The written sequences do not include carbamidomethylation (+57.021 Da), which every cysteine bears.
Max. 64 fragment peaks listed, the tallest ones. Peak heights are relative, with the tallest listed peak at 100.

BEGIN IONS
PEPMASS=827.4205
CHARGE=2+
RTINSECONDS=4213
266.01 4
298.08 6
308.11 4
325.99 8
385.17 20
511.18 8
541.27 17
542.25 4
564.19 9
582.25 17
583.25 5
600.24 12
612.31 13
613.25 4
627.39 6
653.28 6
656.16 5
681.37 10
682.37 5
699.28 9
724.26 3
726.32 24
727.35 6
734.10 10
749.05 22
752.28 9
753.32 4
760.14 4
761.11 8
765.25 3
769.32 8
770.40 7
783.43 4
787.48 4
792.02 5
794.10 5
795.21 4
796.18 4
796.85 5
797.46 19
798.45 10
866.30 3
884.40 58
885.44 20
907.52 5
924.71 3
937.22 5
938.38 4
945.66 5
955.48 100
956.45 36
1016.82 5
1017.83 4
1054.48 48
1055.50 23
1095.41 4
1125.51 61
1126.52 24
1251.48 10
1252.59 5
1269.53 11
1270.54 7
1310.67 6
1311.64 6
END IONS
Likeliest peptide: (+42.01)-DWGKAVASANARPPTA (prob. 0.70); alternatively anything else (prob. 0.30)
Measured neutral mass: 1652.826 Da
Ion assignments: 955.48 (y10), 1125.51 (y12), 884.40 (y9), 1054.48 (y11), 956.45 (y10 13C), 1126.52 (y12 13C), 726.32 (y7), 1055.50 (y11 13C), 749.05 (y15²⁺), 885.44 (y9 13C), 385.17 (y4), 797.46 (y8), 582.25 (b5-H2O), 541.27 (y5), 612.31 (y6), 600.24 (b5), 1269.53 (b12), 681.37 (b6-H2O), 1251.48 (b12-H2O), 798.45 (y8 13C), 752.28 (b7-H2O), 699.28 (b6), 325.99 (b2-H2O), 511.18 (b4-H2O), 1270.54 (b12 13C), 727.35 (y7 13C), 1310.67 (y14), 627.39 (y13²⁺), 1311.64 (y14 13C), 613.25 (y6 13C), 542.25 (y5 13C), 1095.41 (b11-H2O), 866.30 (y9-H2O)

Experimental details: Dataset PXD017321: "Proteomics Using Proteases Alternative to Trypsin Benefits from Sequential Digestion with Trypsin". The sample material stems from Schizosaccharomyces pombe OY26. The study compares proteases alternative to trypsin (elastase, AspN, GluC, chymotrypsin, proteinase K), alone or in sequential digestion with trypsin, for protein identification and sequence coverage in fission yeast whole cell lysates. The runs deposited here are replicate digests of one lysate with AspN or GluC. The sample: strain: oy26; material: whole cell lysate; extract: in-gel digest with AspN. Protease used: Asp-N. The measurements used LTQ Orbitrap Elite as the mass spectrometer and CID for fragmentation. Fragments were measured at unit resolution, so match them within 0.5 m/z.